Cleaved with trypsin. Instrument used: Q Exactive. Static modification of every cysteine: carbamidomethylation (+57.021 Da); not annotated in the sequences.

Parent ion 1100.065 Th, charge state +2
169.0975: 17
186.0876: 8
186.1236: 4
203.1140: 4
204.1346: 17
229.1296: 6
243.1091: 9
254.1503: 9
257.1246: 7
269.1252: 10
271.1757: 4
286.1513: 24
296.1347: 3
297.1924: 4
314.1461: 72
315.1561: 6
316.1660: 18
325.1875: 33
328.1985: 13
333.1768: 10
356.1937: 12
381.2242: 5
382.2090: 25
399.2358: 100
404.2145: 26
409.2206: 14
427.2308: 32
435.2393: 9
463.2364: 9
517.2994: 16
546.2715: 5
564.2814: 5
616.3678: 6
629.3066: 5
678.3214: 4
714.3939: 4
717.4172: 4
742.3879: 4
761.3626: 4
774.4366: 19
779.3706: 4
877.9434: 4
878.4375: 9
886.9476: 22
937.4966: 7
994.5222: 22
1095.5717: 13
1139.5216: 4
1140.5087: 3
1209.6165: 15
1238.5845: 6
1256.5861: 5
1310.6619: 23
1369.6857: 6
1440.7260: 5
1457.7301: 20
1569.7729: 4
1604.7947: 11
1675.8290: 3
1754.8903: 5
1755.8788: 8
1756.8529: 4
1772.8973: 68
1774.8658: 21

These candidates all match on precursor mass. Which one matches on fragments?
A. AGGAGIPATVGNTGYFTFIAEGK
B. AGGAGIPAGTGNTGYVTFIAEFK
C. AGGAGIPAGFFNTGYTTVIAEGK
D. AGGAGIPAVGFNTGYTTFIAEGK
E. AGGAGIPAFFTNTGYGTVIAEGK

Option E: AGGAGIPAFFTNTGYGTVIAEGK. In terms of matched b and y ions, the counts are 12 for A, 8 for B, 14 for C, 12 for D and 22 for E.

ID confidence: secure
Fragment ions: [(204.1346, "y2"), (333.1768, "y3"), (404.2145, "y4"), (517.2994, "y5"), (616.3678, "y6"), (717.4172, "y7"), (774.4366, "y8"), (937.4966, "y9"), (994.5222, "y10"), (1095.5717, "y11"), (1209.6165, "y12"), (1310.6619, "y13"), (1457.7301, "y14"), (1604.7947, "y15"), (1675.8290, "y16"), (1772.8973, "y17"), (886.9476, "y17 2+"), (186.0876, "b3"), (257.1246, "b4"), (314.1461, "b5"), (427.2308, "b6"), (742.3879, "b9"), (186.1236, "y2-H2O"), (1754.8903, "y17-H2O"), (877.9434, "y17-H2O 2+"), (878.4375, "y17-NH3 2+"), (296.1347, "b5-H2O"), (409.2206, "b6-H2O"), (229.1296, "a4"), (286.1513, "a5"), (399.2358, "a6"), (714.3939, "a9"), (169.0975, "internal PA"), (243.1091, "internal GGAG"), (316.1660, "internal PAF"), (463.2364, "internal PAFF"), (564.2814, "internal PAFFT"), (678.3214, "internal PAFFTN"), (1755.8788, "y17-H2O isotope")]